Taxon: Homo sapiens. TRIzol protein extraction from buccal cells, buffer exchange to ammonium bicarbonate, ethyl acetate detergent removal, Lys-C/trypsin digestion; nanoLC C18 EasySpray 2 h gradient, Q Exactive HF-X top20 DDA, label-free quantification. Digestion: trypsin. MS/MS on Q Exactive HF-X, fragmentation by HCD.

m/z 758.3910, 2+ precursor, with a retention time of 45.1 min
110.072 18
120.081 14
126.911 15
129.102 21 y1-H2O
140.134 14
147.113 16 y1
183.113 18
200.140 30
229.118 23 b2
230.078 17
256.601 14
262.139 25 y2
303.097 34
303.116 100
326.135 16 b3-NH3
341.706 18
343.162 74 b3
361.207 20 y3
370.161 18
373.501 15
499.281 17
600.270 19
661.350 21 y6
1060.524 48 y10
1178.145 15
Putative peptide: LDNLGNDLSNVVDK, 0.99
Theoretical neutral mass: 1514.7577 Da
Mass error: +6.5 ppm
Matched intensity: 41%
Bond coverage: 7 of 13
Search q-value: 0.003
Species: Homo sapiens
Measured neutral mass: 1514.767 Da
Termini: one end was not made by the enzyme